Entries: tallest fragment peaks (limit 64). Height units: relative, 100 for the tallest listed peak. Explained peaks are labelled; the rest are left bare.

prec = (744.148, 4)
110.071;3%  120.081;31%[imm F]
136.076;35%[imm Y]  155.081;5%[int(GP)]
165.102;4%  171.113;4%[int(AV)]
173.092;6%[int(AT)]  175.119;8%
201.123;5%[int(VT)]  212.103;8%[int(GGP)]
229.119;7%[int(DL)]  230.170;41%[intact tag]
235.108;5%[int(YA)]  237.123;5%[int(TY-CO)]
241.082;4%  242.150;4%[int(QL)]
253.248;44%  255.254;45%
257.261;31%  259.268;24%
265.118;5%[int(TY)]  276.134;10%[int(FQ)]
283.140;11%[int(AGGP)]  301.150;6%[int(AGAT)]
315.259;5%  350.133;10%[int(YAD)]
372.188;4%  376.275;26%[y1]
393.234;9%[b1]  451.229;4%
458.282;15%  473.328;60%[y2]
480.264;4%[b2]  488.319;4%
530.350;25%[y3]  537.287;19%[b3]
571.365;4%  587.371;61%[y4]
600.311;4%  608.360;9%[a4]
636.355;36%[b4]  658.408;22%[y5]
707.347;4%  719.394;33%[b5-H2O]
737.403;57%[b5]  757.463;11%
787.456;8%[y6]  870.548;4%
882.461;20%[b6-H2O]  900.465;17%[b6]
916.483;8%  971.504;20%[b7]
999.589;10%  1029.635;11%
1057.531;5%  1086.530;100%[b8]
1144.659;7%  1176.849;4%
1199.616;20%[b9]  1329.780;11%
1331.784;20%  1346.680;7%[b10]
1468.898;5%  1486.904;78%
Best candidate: [+229.1629]-YSGVTYADLFQLAGATAVEEAGGPK[+229.1629], 99%
Modified residues: a TMT 6/10/11-plex tag on the N-terminus and a TMT 6/10/11-plex tag on K25
Cleavages seen: 16 of 24
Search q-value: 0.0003

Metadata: Sample origin: Lathyrus oleraceus subsp. oleraceus. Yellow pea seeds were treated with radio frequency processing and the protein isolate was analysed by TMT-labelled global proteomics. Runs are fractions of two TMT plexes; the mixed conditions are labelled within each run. Protein isolate from pea seeds, TMT labelling, fractionation into 8 fractions per plex, LC-MS/MS on Q Exactive. The sample: material: seed protein isolate. The digestion used trypsin. The instrument in this experiment was Q Exactive.